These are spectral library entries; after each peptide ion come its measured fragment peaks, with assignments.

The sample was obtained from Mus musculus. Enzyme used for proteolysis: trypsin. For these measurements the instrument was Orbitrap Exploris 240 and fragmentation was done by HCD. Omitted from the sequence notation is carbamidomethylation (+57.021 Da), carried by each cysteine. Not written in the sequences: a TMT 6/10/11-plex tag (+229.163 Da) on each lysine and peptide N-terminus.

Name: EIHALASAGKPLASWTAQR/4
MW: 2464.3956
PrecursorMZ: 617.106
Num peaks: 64
110.071 50 imm(H)
120.081 2
136.076 3
157.133 5 internal AL-CO
158.092 2 y1-NH3
159.092 3 imm(W)
175.119 9 y1
183.149 3 internal PL-CO
185.128 4 internal AL
211.144 2 internal PL
230.170 17 whole tag
282.179 2 internal PLA
283.186 2
286.151 2 y2-NH3
291.184 41
304.679 3
305.181 100 b3^2+
326.702 6
331.217 2 a1
340.700 50 b4^2+
359.213 15 b1
374.214 3 y3
376.275 3
383.245 6
397.242 13 b5^2+
415.286 4 internal GK
432.760 7 b6^2+
444.301 6 a2
467.271 3 b7-H2O^2+
472.296 47 b2
475.262 4 y4
486.323 3 internal AGK
545.359 2
573.356 7 b13^3+
581.361 3 a3
609.355 18 b3
612.427 3
644.393 7
661.341 3 y5
680.392 13 b4
693.905 3 y10^2+
718.933 2 b10^2+
722.416 11 y11^2+
748.373 6 y6
757.477 3
757.934 10 y12^2+
801.451 28 y13^2+
819.410 9 y7
827.963 2 y14-H2O^2+
836.970 35 y14^2+
854.530 2
893.512 14 y15^2+
929.030 5 y16^2+
932.495 3 y8
1012.528 2 y9-NH3
1021.475 2
1029.547 25 y9
1445.773 2
1446.778 4
1447.779 5
1516.812 2
1517.814 4
1518.817 5
1631.903 2
Match confidence: 99%

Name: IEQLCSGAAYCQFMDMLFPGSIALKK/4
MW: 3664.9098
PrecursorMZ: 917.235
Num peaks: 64
110.071 17
120.080 24 imm(F)
133.042 16 imm(C(cam))
136.075 33 imm(Y)
159.091 4
175.119 5
181.097 7
207.112 5
216.097 5 internal SGA
227.102 6
230.169 19 whole tag
247.073 10 internal MD
276.134 6 internal QF
289.096 13 internal CQ
343.253 5 b1
357.223 6
360.158 7 internal DML
376.274 19 y1
378.114 10 internal MDM
391.733 5
394.142 7 internal FMD
436.163 8 internal CQF
437.237 6
459.330 7 y4^2+
472.296 5 b2
480.752 4
500.259 23
505.318 5
509.264 7
522.201 4 internal QFMD
544.782 15
580.302 9
587.898 8 y7^2+
600.354 21 b3
627.419 4 y8-H2O^2+
635.923 6
636.424 100 y8^2+
682.231 6
709.958 40 y9^2+
713.438 23 b4
733.533 6 y2
766.498 17 y10^2+
819.488 4
832.021 9 y11^2+
838.561 4
846.616 7 y3
873.466 15 b5
879.412 6
889.536 13 y12^2+
896.573 6
902.454 5
930.448 4
955.052 11 y13^2+
999.506 5 b7-H2O
1017.521 11 b7
1060.560 6 a8
1088.557 31 b8
1114.724 10
1159.594 40 b9
1174.790 7 y7
1271.842 41 y8
1322.659 19 b10
1418.911 7 y9
1610.751 5 b12
Match confidence: 99%

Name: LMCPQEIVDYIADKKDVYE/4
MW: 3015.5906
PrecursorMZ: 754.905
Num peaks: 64
110.071 7
115.086 30
116.016 7
120.081 8
133.043 9 imm(C(cam))
136.076 19 imm(Y)
173.149 3
185.165 3
215.103 3 internal VD
215.139 5 internal EI-CO
226.118 23 internal PQ
230.170 19 whole tag
243.133 4 internal EI
251.102 3
310.139 4
311.124 4 y2
317.666 7
328.187 4 internal IVD
338.134 12
343.254 12 b1
355.161 16 internal PQE
374.705 11
376.276 6
378.165 3 internal VDY
415.778 4
430.221 7
473.292 3 internal DK
474.294 30 b2
489.359 3
491.321 6
494.743 14
508.809 3
543.315 9
600.356 4
606.330 16 y11^3+
620.370 26 y6^2+
633.322 3
634.325 100 b3
646.884 7
677.884 9 y7^2+
696.419 4
699.093 4
704.396 11 y8-H2O^2+
713.402 21 y8^2+
769.944 12 y9^2+
771.742 7
831.441 4 a5
834.022 4
851.476 24 y10^2+
852.787 4
859.436 15 b5
882.473 4 y5
908.989 34 y11^2+
958.523 31 y12^2+
960.479 6 a6
971.451 3 b6-NH3
988.478 34 b6
991.599 4
1015.066 10 y13^2+
1070.580 3 y14-H2O^2+
1079.590 5 y14^2+
1101.561 5 b7
1425.796 5 y8
1661.845 4
Match confidence: 99%

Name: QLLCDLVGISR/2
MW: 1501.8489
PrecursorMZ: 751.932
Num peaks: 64
110.071 10
112.087 5 imm(R-NH3)
115.086 3
116.070 4
120.081 10
136.075 5
143.118 5
149.751 3
149.862 4
158.092 10 y1-NH3
173.149 8
175.119 37 y1
176.159 4
186.153 6
188.159 4
202.118 4
230.170 63 whole tag
245.124 19 y2-NH3
247.196 8
262.151 10 y2
270.181 5 internal LVG
276.065 10 internal CD
330.234 26 a1
358.209 4 y3-NH3
358.228 67 b1
376.275 5
389.148 10 internal LCD
415.230 7 y4-NH3
430.230 5
432.256 14 y4
443.318 8 a2
471.312 39 b2
502.232 6 internal LLCD
531.324 7 y5
584.396 34 b3
601.299 4
626.397 4 y6-H2O
644.408 100 y6
716.431 3
742.925 15 p-H2O^2+
743.420 20 p-NH3^2+
759.435 11 y7
763.417 6
787.470 4
859.454 100 b5
919.466 26 y8
944.540 3 a6
972.539 34 b6
1032.550 33 y9
1071.607 18 b7
1127.625 3 y10-H2O
1128.627 29 b8
1145.633 46 y10
1241.710 3 b9
1255.703 4
1256.662 8
1273.694 14
1327.710 5
1328.709 9
1330.715 11
1344.728 32
1345.729 44
1346.731 45
1347.738 70
Match confidence: 99%

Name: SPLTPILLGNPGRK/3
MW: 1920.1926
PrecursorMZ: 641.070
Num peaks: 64
110.071 12
120.081 18
136.076 8
173.149 7
175.119 11
176.159 11
183.149 29 internal PL-CO
188.160 7
211.144 23 internal PL
230.077 9
230.170 100 whole tag
289.207 34 a1
294.181 7 internal PLT-H2O
301.207 7
312.192 20 internal PLT
317.202 68 b1
335.216 15 y4-NH3^2+
343.728 7 y4^2+
354.218 13
363.223 9
376.275 37 y1
400.275 9
419.765 7
485.804 6 y7^2+
499.343 9 a3
513.360 12
527.338 21 b3
542.345 7 y8^2+
572.370 11 y3-NH3
584.360 7
600.390 7 a4
610.376 23 b4-H2O
626.396 13
628.386 59 b4
631.066 10
635.066 11 p-H2O^3+
647.413 71 y10^2+
669.424 42 y4-NH3
675.923 7
686.451 18 y4
697.936 26 y11^2+
724.940 7
754.478 8 y12^2+
782.473 21
789.462 8
803.005 75 y13^2+
810.528 8 a6
838.523 35 b6
840.484 21 y6-NH3
846.519 14
857.514 35 y6
873.529 7
882.041 32
882.540 66
936.555 10
951.609 16 b7
953.573 10 y7-NH3
970.599 32 y7
1083.683 24 y8
1136.694 12
1293.819 66 y10
1394.863 8 y11
1447.879 9
1606.944 8
Match confidence: 99%